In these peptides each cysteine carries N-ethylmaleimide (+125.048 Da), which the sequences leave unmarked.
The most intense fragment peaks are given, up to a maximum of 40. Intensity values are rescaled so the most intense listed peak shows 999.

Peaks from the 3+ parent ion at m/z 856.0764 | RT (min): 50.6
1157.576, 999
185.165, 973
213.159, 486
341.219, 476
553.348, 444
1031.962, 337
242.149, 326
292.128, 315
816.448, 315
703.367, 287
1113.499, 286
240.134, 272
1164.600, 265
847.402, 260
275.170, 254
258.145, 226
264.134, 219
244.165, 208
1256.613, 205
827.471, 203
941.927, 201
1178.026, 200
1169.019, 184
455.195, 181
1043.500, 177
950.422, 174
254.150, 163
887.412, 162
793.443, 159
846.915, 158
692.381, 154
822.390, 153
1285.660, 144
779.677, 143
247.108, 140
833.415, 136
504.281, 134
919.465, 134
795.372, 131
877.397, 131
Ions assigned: {"275.17": "y2", "703.37": "y7", "816.45": "y8", "1157.58": "y11", "1285.66": "y12", "1031.96": "y17++", "1113.50": "y18++", "213.16": "b2", "341.22": "b3", "504.28": "b4", "258.15": "y2-NH3", "1043.50": "y10-NH3", "877.40": "y15-H2O++", "941.93": "y16-NH3++", "1169.02": "y19-NH3++", "185.17": "a2", "242.15": "internal LQ", "264.13": "internal QY-CO", "292.13": "internal QY"}
What it could be: {"VLQYYQECEKPEDLGSANVQK": 0.90}
Modified residues: only the fixed ones
Chemical formula: C112H172N28O39S
Theoretical neutral mass: 2565.2057 Da
Precursor mass error: +0.6 ppm
Intensity explained: 62%
Cleavages seen: 8 of 20
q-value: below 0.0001

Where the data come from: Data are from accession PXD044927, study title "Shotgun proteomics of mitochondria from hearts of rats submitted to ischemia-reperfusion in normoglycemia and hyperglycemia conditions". The sample was taken from Rattus norvegicus. Study of how hyperglycemia affects heart sensitivity to ischemia-reperfusion. Isolated rat hearts were perfused ex vivo with normoglycemic or hyperglycemic Krebs-Henseleit buffer and submitted to ischemia-reperfusion, and cardiac mitochondria were analysed by label-free shotgun proteomics. Sample details: material: cardiac mitochondria; treatment: ex vivo ischemia-reperfusion; medium: hyperglycemic Krebs-Henseleit buffer. Cleavage enzyme: trypsin. Which instrument? Q Exactive HF.